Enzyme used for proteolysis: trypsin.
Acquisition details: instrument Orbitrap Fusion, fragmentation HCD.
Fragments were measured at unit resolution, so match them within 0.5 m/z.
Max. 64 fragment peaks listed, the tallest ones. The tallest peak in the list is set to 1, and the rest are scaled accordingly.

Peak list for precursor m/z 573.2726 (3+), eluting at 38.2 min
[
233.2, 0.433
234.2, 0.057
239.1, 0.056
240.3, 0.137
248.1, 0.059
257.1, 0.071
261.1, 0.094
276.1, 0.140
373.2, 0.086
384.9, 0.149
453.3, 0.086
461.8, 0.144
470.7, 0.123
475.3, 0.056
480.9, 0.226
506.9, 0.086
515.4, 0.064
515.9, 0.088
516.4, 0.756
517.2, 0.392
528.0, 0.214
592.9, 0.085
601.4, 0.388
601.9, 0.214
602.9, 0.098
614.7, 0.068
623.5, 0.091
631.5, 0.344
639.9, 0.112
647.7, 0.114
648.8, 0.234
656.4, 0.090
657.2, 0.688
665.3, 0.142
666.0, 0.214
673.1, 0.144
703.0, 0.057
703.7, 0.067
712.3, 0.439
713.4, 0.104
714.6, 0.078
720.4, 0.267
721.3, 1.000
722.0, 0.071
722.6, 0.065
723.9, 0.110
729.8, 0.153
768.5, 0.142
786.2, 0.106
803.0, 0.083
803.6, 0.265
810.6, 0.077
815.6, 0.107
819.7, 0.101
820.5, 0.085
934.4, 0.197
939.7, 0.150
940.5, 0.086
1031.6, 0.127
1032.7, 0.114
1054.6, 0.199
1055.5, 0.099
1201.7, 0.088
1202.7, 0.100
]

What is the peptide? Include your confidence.
1. IFQQFDGNHDGGLNR (very strong)

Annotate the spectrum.
233.2 a2+ | 257.1 y7+++ | 261.1 b2+ | 384.9 y7++ | 470.7 y9++ | 516.4 y5+ | 528.0 y10++ | 601.4 y11++ | 631.5 y6+ | 665.3 y12++ | 729.8 y13++ | 768.5 y7+ | 803.0 y14++ | 939.7 y9+ | 1054.6 y10+ | 1055.5 y10+ isotope | 1201.7 y11+ | 1202.7 b10+

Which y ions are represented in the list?
y5, y6, y7, y9, y10, y11, y12, y13 and y14.